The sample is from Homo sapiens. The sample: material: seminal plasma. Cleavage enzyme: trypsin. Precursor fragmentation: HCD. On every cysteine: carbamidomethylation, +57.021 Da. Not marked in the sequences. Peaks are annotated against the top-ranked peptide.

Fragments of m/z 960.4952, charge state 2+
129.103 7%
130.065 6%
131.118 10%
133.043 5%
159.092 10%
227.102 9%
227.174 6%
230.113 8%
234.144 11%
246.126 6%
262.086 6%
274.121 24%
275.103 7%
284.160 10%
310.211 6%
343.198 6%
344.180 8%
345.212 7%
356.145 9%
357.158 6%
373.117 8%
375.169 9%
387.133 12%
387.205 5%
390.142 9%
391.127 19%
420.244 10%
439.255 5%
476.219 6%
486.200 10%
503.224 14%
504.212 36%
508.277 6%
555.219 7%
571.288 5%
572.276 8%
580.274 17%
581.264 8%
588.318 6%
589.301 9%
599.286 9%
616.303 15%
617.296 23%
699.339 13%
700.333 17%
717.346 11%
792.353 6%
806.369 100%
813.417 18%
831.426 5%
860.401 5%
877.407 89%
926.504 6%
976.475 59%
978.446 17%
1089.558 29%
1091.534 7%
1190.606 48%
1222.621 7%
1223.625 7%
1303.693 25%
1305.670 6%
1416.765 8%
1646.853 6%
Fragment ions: 806.369 is y7; 877.407 is y8; 976.475 is y9; 1190.606 is y11; 504.212 is b4; 1089.558 is y10; 1303.693 is y12; 274.121 is b2; 617.296 is b5; 391.127 is int CTQ(+0.98); 813.417 is b7-H2O; 580.274 is y5; 387.133 is int PEC; 234.144 is y2; 486.200 is b4-H2O; 420.244 is y4; 589.301 is a5; 375.169 is b3; 227.102 is int PE; 599.286 is b5-H2O; 344.180 is int TQ(+0.98)L; 373.117 is int CTQ(+0.98)-H2O; 1416.765 is y13; 129.103 is y1-H2O; 926.504 is b8-H2O; 227.174 is int LL; 476.219 is a4; 1646.853 is y15; 357.158 is b3-H2O; 262.086 is int CT; 246.126 is a2; 831.426 is b7; 133.043 is imm. C(cam)
Proposed peptide: ICTQ(+0.98)LLTLVAPECSVSK, firm, 99%
Modified residues: deamidation on Q4 | Elemental formula: C82H142N20O28S2 | Protein's organism: Homo sapiens